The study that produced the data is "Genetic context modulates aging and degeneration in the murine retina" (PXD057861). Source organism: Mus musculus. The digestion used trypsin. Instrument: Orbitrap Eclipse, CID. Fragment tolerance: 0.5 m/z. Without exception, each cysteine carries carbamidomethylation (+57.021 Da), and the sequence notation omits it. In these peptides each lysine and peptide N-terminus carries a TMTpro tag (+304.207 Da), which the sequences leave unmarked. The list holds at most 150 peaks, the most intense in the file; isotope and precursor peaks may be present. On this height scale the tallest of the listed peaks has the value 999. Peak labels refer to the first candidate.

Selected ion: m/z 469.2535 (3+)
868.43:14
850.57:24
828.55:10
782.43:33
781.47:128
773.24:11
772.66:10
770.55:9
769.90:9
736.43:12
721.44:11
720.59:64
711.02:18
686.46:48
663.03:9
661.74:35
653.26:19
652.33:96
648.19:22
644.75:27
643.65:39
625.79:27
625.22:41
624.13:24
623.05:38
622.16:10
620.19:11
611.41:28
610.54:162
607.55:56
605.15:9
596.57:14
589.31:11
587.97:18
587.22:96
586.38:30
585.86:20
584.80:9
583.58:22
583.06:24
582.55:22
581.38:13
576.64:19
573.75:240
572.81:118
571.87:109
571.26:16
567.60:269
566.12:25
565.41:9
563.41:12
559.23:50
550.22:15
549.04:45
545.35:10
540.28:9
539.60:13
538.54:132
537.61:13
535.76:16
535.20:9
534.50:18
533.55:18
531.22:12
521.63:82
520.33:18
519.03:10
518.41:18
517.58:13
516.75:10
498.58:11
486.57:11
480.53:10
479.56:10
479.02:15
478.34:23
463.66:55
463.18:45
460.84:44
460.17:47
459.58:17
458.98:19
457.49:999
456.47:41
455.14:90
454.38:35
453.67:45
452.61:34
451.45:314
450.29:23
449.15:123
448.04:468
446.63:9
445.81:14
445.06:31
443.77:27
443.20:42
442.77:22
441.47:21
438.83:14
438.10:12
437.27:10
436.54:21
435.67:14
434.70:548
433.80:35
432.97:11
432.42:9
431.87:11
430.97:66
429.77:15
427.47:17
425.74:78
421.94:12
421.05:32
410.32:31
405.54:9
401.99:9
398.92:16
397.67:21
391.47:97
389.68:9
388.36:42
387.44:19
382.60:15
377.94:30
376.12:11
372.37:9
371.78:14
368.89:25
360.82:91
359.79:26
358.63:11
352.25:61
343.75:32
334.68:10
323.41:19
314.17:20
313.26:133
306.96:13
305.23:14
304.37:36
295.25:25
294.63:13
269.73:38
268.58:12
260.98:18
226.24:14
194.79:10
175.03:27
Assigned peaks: 451.45 y1 | 538.54 y2 | 313.26 y3++ | 652.33 b3 | 781.47 b4 | 391.47 b4++ | 434.70 b5++ | 521.63 b2 or y2-NH3 | 452.61 y1 isotope | 539.60 y2 isotope | 653.26 b3 isotope | 782.43 b4 isotope
Suggested sequence: TDMESSK
Confidence: 90%
Formula: C46[13C]14H102N10[15N]4O21S; Matched intensity: 23%; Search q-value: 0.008; Protein match: Guanylate kinase (Guk1, Q64520); Protein positions: 154-160; Species: Mus musculus; Observed mass: 1404.739 Da